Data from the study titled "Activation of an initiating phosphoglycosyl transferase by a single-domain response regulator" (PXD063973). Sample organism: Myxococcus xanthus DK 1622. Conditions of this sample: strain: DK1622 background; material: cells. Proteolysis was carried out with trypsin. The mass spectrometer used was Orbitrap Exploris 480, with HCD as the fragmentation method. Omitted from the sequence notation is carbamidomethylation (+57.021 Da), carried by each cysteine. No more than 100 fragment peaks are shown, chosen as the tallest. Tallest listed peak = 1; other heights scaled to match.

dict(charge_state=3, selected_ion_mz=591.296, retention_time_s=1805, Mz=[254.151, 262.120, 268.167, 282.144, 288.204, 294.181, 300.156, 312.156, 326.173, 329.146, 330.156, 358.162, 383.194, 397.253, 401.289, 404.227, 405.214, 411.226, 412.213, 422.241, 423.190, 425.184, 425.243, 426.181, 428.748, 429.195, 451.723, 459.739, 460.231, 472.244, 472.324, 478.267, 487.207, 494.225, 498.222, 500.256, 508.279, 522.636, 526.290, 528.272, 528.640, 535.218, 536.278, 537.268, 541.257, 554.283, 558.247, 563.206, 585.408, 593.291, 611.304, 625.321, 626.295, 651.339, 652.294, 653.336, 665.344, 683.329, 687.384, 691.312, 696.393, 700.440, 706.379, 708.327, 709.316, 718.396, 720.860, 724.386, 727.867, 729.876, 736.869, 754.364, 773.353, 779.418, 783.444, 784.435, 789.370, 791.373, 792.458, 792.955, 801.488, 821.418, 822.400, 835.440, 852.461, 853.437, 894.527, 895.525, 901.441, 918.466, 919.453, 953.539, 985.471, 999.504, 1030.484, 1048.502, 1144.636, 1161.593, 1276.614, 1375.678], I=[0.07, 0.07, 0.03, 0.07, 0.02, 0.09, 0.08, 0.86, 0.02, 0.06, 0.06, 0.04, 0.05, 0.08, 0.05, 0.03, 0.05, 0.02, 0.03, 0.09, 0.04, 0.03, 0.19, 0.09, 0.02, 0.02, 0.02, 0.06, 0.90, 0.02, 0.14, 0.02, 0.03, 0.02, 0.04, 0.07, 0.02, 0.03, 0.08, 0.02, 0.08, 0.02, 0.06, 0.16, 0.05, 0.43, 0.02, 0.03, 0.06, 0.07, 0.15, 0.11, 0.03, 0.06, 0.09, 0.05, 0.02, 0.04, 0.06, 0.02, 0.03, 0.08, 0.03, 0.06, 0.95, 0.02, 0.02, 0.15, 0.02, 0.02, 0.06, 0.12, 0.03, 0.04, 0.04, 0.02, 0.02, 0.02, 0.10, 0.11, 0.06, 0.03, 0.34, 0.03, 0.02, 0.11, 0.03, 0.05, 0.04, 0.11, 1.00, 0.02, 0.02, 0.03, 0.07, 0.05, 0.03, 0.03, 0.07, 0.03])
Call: EAVPVDLEPLGN(+0.98)DQFK
Probability correct: 99%
Elemental formula: C79H122N18O28
Explained intensity: 69%
Bonds covered: 12 of 15
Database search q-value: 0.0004
Organism: Myxococcus xanthus
Measured neutral mass: 1770.866 Da
Order not fixed by the main ion series: E1-V3, F15-K16
Annotation: int AVP 268.167, b3-H2O 282.144, y2 294.181, b3 300.156, int PVD 312.156, int DLE 358.162, int PLGN(+0.98) 383.194, y3-H2O 404.227, y3-NH3 405.214, int VPVD 411.226, y3 422.241, int PVDL 425.243, y8 2+ 460.231, b5-H2O 478.267, int PLGN(+0.98)D 498.222, y4 537.268, int PVDLE 554.283, b6-H2O 593.291, b6 611.304, int PVDLEP 651.339, y5 652.294, y6-H2O 691.312, a7 696.393, b7-H2O 706.379, y6 709.316, b7 724.386, y13-H2O 2+ 727.867, y13 2+ 736.869, y7 822.400, b8 853.437, y8-H2O 901.441, y8 919.453, y9-H2O 1030.484, y9 1048.502, y11 1276.614, y12 1375.678